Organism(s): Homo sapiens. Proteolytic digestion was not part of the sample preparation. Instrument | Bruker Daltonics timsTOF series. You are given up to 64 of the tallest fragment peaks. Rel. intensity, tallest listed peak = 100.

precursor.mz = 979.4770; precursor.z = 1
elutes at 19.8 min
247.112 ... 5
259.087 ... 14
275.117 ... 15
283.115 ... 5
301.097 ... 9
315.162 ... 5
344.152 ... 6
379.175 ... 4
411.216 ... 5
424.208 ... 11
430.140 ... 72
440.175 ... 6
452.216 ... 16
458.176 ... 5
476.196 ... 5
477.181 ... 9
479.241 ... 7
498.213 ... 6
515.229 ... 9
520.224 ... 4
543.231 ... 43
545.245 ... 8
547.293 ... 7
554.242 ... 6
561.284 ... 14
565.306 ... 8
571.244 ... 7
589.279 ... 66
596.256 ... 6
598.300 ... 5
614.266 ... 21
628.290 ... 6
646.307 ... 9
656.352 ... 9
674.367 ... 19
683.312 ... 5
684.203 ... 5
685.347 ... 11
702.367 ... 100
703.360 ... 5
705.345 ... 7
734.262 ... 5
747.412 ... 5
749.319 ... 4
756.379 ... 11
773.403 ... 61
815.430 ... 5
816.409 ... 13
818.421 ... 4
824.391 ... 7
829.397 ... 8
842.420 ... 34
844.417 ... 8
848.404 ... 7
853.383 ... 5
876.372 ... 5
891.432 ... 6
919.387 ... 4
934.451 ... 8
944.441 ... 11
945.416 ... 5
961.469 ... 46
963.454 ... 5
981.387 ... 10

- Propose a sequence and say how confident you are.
  HHSNLIAGM
ID confidence: 99%

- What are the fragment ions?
  702.37 [b6], 589.28 [b5], 773.40 [b7], 961.47 [precursor-H2O], 842.42 [y8], 674.37 [a6], 452.22 [internal-HSNL], 275.12 [b2], 561.28 [a5], 756.38 [b7-NH3], 685.35 [b6-NH3], 824.39 [y8-H2O], 705.35 [y7], 315.16 [internal-SNL], 703.36 [b6 isotope], 476.20 [b4], 458.18 [b4-H2O]